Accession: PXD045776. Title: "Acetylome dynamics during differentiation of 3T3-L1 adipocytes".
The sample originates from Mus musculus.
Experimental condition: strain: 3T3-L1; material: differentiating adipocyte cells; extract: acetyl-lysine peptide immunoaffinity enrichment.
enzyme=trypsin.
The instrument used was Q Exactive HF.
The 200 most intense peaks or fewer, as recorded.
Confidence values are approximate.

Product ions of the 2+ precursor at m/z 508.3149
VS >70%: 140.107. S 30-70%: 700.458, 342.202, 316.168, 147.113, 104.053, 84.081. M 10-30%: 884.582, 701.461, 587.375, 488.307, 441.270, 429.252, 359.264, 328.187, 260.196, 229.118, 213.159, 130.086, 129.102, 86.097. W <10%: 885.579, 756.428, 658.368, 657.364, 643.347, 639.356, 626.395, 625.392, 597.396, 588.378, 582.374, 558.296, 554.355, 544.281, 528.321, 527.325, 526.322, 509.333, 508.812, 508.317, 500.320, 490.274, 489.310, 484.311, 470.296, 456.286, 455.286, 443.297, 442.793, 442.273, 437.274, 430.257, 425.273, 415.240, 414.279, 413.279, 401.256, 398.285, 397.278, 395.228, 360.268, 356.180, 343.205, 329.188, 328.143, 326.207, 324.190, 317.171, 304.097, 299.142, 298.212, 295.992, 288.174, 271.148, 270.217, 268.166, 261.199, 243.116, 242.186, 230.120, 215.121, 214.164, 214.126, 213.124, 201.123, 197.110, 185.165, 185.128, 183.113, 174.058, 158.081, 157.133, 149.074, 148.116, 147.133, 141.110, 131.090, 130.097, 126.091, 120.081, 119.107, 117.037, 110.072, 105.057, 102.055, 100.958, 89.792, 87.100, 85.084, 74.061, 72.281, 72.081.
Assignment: MK[+56.0262]LVEVIK
Conf.: 0.90
Not ruled out: none
PTMs: propionylation on K2
Monoisotopic mass: 1014.6147 Da
Precursor mass error: +0.5 ppm
Share of listed intensity explained: 78%
Bond coverage: 7 of 7
Protein's organism: Mus musculus
Precursor neutral mass: 1014.615 Da
Stretches of unproven order: none
Fragment matches:
84.081  imm(K-NH3)
104.053  imm(M)
700.458  y6
316.168  b2
147.113  y1
342.202  LVE internal
441.270  LVEV internal
86.097  imm(L/I)
587.375  y5
260.196  y2
130.086  y1-NH3
129.102  y1-H2O
429.252  b3
359.264  y3
213.159  LV internal
488.307  y4
701.461  y6 13C
229.118  VE internal
328.187  VEV internal
884.582  y7
270.217  K[+56.0262]L-CO internal
185.165  LV-CO internal
442.793  y7++
299.142  b2-NH3
657.364  b5
298.212  K[+56.0262]L internal
72.081  imm(V)
528.321  b4
526.322  K[+56.0262]LVE internal
588.378  y5 13C
397.278  K[+56.0262]LV internal
201.123  VE-CO internal
317.171  b2 13C
442.273  LVEV internal 13C
242.186  y2-H2O
470.296  y4-H2O
885.579  y7 13C
508.317  parent++
343.205  LVE internal 13C
443.297  y7++ 13C
756.428  b6
430.257  b3 13C
658.368  b5 13C
489.310  y4 13C
360.268  y3 13C
261.199  y2 13C
148.116  y1 13C
214.164  LV internal 13C
102.055  imm(E)
85.084  imm(K-NH3) 13C
329.188  VEV internal 13C
639.356  b5-H2O
105.057  imm(M) 13C
288.174  a2
398.285  K[+56.0262]LV internal 13C
87.100  imm(L/I) 13C
401.256  a3
131.090  y1-NH3 13C
230.120  VE internal 13C
324.190  LVE-H2O internal
527.325  K[+56.0262]LVE internal 13C